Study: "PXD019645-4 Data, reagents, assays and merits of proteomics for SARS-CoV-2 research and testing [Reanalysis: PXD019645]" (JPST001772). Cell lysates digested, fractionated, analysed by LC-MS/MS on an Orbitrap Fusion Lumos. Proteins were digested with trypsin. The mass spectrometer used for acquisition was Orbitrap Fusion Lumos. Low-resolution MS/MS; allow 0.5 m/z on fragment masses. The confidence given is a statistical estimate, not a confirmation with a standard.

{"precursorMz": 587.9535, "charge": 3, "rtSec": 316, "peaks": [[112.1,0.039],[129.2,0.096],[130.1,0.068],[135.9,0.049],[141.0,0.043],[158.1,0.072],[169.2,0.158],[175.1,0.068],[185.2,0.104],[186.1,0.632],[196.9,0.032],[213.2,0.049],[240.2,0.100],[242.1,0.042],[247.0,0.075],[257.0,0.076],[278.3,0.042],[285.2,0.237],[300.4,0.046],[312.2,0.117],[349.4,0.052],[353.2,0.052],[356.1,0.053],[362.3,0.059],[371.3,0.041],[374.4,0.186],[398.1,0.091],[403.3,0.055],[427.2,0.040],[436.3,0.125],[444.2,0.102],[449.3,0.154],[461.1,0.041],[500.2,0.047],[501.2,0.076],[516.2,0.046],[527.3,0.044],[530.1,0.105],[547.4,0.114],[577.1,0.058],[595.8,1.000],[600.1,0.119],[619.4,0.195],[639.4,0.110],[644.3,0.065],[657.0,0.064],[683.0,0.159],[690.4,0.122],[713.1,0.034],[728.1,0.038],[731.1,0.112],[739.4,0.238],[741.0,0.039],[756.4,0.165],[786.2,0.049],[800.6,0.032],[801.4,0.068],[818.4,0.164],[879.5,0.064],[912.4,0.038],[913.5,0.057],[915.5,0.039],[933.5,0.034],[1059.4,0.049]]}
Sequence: ANVLSSPC[Carbamidomethyl]DQAGLHHR
Est. probability: 99%
Runners-up: none in contention
PTMs: carbamidomethylation on C8 | Theoretical neutral mass: 1760.8376 Da | Precursor error: +0.6 ppm | Intensity explained: 52% | Residues whose order the peaks leave open: A1-N2, G12-L13
Labelled peaks: 175.1 = y_1+, 186.1 = b_2+, 285.2 = b_3+, 312.2 = y_2+, 449.3 = y_3+, 530.1 = b_15+++, 547.4 = y_9++, 595.8 = y_10++, 619.4 = y_5+, 639.4 = y_11++, 683.0 = y_12++, 690.4 = y_6+, 739.4 = y_13++, 818.4 = y_7+, 915.5 = y_8-H2O+, 933.5 = y_8+